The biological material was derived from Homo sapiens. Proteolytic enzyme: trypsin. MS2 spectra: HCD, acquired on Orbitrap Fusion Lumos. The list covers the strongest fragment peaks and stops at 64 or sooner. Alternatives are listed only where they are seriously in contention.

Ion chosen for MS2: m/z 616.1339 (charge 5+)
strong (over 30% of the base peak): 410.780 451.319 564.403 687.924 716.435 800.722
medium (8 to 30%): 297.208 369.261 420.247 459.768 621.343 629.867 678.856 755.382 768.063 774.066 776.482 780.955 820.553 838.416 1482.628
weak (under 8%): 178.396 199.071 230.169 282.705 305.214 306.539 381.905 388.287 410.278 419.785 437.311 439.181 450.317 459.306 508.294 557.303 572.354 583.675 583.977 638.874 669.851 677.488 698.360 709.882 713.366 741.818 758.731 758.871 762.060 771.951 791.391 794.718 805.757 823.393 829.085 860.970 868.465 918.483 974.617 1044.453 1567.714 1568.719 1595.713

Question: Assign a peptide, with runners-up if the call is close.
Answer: [TMTpro]-K[TMTpro]T[Phospho]PPEDC[Carbamidomethyl]EGPFRPAEILK[TMTpro] (0.99)

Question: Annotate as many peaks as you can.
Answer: 451.319 y1, 564.403 y2, 282.705 y2²⁺, 677.488 y3, 974.617 y6, 687.924 y9²⁺, 716.435 y10²⁺, 780.955 y11²⁺, 860.970 y12²⁺, 918.483 y13²⁺, 369.261 b1²⁺, 459.768 b2²⁺, 508.294 b3²⁺, 621.343 b5²⁺, 678.856 b6²⁺, 758.871 b7²⁺, 823.393 b8²⁺, 800.722 b15³⁺, 838.416 b16³⁺, 771.951 y11-H2O²⁺, 820.553 b2-H3PO4, 410.780 b2-H3PO4²⁺, 459.306 b3-H3PO4²⁺, 572.354 b5-H3PO4²⁺, 629.867 b6-H3PO4²⁺, 669.851 b6-H2O²⁺, 709.882 b7-H3PO4²⁺, 439.181 PPED internal, 698.360 PFRPAE internal, 305.214 cleaved tag

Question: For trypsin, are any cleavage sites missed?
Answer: 1, located after K1.

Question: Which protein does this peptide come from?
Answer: Nuclear pore complex protein Nup153 (NUP153, P49790), residues 587 to 604.